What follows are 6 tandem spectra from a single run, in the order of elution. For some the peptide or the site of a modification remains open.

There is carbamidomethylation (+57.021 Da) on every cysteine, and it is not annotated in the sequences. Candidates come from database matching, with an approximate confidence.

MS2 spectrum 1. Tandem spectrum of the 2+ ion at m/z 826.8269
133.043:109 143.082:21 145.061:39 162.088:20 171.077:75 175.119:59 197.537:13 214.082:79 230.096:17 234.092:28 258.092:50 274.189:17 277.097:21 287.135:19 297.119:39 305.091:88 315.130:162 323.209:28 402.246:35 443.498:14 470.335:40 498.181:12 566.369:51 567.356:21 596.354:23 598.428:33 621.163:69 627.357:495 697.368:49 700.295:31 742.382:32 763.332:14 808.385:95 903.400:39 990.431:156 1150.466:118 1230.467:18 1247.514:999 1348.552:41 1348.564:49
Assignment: not identified

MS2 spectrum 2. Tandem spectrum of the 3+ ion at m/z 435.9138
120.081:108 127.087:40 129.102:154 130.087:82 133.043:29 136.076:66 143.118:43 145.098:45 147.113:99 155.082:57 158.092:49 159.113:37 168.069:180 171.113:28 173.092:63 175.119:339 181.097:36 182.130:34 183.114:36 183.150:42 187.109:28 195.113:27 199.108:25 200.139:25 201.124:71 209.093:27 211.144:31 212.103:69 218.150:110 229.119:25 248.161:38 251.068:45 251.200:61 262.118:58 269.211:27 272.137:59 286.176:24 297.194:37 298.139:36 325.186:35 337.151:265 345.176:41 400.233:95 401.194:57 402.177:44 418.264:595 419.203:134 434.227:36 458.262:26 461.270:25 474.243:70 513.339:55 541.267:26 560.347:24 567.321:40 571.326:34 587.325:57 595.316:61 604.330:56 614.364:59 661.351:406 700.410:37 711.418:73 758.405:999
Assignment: no confident match

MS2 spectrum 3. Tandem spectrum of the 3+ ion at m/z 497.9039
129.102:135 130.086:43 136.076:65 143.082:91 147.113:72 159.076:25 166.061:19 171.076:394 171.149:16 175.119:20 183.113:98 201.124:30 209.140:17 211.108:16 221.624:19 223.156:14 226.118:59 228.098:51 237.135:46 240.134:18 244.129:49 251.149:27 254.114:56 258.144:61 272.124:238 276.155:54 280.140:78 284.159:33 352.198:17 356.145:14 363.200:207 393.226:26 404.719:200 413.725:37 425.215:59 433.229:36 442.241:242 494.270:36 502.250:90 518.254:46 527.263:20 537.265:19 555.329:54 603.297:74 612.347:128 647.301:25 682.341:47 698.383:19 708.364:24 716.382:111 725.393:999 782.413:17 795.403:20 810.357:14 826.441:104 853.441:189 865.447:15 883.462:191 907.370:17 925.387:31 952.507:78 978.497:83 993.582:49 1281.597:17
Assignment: E[Dehydrated]VDLKDYEDQQK 0.25; EVD[Dehydrated]LKDYEDQQK 0.10
These differ only in where the modification sits.
Fragment matches (first sequence): 147.11: y1, 518.25: y4, 647.30: y5, 810.36: y6, 925.39: y7, 1281.60: y10, 211.11: b2, 284.16: b5^2+, 682.34: b6, 129.10: y1-H2O, 130.09: y1-NH3, 258.14: y2-NH3, 907.37: y7-H2O, 183.11: a2, 136.08: imm. Y

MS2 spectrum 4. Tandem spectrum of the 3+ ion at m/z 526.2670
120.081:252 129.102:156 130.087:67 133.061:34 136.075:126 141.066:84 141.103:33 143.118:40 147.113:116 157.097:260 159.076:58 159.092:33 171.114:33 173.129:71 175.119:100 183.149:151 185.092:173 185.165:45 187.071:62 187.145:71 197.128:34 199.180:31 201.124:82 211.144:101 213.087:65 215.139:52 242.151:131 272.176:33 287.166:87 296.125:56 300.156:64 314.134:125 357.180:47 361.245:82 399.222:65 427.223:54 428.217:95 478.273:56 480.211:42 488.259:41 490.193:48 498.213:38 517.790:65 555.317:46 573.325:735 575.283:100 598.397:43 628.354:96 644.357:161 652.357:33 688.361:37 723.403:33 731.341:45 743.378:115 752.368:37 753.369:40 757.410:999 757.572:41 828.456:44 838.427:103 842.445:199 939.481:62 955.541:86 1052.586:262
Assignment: ADLQFSSAP[Oxidation]APDTLK 0.90
PTMs: oxidation on P9 | Share of listed intensity explained: 61% | Protein's organism: Homo sapiens
Fragment matches: 147.11: y1, 361.25: y3, 573.33: y5, 287.17: y5^2+, 644.36: y6, 757.41: y7, 187.07: b2, 300.16: b3, 428.22: b4, 575.28: b5, 129.10: y1-H2O, 130.09: y1-NH3, 555.32: y5-H2O, 731.34: b7-H2O, 159.08: a2, 157.10: internal AP[Oxidation]-CO, 185.09: internal AP[Oxidation], 187.15: internal TL-CO, 197.13: internal TL-H2O, 213.09: internal PD, 215.14: internal TL, 242.15: internal LQ, 296.13: internal PDT-H2O, 314.13: internal PDT, 357.18: internal DLQ, 120.08: imm. F

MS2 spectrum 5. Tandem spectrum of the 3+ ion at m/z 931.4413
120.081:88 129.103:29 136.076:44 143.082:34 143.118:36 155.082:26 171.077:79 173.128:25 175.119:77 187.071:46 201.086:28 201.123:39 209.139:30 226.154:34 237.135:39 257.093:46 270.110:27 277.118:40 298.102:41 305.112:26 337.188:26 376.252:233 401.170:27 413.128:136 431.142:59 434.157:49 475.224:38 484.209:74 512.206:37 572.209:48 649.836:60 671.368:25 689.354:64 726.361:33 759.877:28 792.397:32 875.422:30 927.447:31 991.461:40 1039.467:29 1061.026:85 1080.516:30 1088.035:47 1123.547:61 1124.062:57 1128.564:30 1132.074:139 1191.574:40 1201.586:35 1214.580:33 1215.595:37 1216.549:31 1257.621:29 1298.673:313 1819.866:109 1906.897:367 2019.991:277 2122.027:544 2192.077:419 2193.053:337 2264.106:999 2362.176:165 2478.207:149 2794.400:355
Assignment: EGEDVAATISATETLSEEEQEELRR 0.90
PTMs: none | Share of listed intensity explained: 32% | Protein's organism: Homo sapiens | Cleavage: one end was not made by the enzyme
Fragment matches: 175.12: y1, 759.88: y12^2+, 1819.87: y15, 1906.90: y16, 2019.99: y17, 1061.03: y18^2+, 2192.08: y19, 1132.07: y20^2+, 2362.18: y21, 187.07: b2, 431.14: b4, 1088.04: y19-NH3^2+, 1123.55: y20-NH3^2+, 298.10: b3-H2O, 413.13: b4-H2O, 512.21: b5-H2O, 401.17: internal GEDV

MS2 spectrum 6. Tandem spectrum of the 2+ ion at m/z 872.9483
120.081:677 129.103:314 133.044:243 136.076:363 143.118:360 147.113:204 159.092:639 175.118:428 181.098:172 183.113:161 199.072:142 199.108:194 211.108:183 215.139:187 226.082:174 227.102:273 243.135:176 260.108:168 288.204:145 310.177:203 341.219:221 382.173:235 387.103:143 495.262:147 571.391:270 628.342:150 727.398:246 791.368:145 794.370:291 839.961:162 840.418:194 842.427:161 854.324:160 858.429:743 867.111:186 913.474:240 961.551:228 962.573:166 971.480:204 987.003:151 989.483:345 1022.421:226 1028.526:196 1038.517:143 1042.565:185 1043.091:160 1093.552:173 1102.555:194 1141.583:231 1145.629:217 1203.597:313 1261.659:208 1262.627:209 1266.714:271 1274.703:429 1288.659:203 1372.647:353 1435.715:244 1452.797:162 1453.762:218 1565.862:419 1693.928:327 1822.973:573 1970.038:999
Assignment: LEWLTLMPNASNLDK 0.35; KQ[Deamidated]NASLQAAITDAEQR 0.20; KQN[Deamidated]ASLQAAITDAEQR 0.10
Fragment matches (first sequence): 147.11: y1, 858.43: y8, 989.48: y9, 1102.56: y10, 1203.60: y11, 243.14: b2, 129.10: y1-H2O, 840.42: y8-H2O, 971.48: y9-H2O, 215.14: a2, 159.09: imm. W

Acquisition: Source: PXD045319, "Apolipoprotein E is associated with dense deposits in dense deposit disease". The sample under study is from Homo sapiens. The study compares the glomerular proteome of two forms of C3 glomerulopathy, dense deposit disease and C3 glomerulonephritis, to explain why deposits appear dense only in dense deposit disease. Glomeruli were laser-microdissected from kidney biopsies of patient cases and controls and analysed by label-free LC-MS/MS. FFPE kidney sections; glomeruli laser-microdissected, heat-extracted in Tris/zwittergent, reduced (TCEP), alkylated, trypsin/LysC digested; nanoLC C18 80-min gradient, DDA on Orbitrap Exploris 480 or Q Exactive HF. Conditions of this sample: material: laser-microdissected glomeruli (FFPE kidney biopsy). Proteins were cut into peptides with trypsin.